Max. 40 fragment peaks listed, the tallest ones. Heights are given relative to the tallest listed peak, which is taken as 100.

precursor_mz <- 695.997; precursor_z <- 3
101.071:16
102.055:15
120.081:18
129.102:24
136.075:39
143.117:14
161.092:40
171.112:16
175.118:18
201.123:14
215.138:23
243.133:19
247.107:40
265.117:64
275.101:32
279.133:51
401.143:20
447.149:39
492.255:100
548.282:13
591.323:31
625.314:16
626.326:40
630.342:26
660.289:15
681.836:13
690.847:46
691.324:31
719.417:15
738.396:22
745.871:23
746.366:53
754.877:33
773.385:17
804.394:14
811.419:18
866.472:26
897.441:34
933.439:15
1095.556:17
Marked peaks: y1 +R 175.118, y4 +PGY 492.255, y5 +V 591.323, y6 +K 719.417, y9 +NDF 1095.556, y9(2+) 548.282, y11(2+) +GV 626.326, y12(2+) +E 690.847, y13(2+) +Q 754.877, y14(2+) +I 811.419, y16(2+) +GD 897.441, y12-H2O(2+) 681.836, y13-H2O(2+) 745.871, y13-NH3(2+) 746.366, b2-H2O 275.101, b4-H2O 447.149, a1 102.055, a2 265.117, imm. Q 101.071, imm. F 120.081, imm. Y 136.075
Candidates: {"EYGDIQEGVNDFKVPGYR": 0.90}
PTMs: none; Theoretical neutral mass: 2084.9803 Da; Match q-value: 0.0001; Organism: Marchantia polymorpha; Measured neutral mass: 2084.969 Da; Order not fixed by the main ion series: E1-Y2, G3-D4, G8-V9, N10-F12, P15-Y17

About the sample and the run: Material from Marchantia polymorpha was analysed. The sample: run type: fraction series; material: thallus with rhizoids; pooled conditions: Tak-1, Tak-2, Mpfer-1, Mpmri-1; extract: strong cation exchange fractionation; fraction: SCX fraction 7. The proteins were cleaved with trypsin. Mass spectrometer Q Exactive Plus, fragmentation HCD.